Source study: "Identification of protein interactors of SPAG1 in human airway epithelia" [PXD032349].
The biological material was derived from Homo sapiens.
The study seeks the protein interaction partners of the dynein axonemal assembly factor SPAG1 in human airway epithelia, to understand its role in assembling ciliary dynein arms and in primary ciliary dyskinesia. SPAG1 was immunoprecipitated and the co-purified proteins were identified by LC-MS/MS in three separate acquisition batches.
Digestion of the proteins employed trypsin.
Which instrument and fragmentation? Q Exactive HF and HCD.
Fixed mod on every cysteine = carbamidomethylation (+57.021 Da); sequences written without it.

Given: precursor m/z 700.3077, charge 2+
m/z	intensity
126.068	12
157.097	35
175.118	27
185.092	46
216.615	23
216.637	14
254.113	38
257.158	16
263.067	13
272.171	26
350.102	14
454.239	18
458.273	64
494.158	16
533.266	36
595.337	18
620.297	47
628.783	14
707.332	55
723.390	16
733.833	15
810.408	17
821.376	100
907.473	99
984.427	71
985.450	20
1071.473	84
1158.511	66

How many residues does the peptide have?
A total of 14 residues.

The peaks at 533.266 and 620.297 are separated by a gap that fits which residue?
The interval measures 87.031 and matches serine (S), residue mass 87.032.

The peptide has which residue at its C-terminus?
Arginine, symbol R.

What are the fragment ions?
157.097 int SP-CO, 175.118 y1, 185.092 int SP, 272.171 y2, 533.266 y5, 620.297 y6, 707.332 y7, 821.376 y8, 984.427 y9, 1071.473 y10, 1158.511 y11

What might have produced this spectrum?
- GSPSSYNSSSSSPR: 0.99

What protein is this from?
Epsin-3 (EPN3, Q9H201), residues 181 to 194.

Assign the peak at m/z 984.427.
That's y9 at m/z 984.427, in other words the last 9 residues (YNSSSSSPR), charge 1+.

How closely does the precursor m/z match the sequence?
m/z (calc) = 700.3079; error = -0.2 ppm.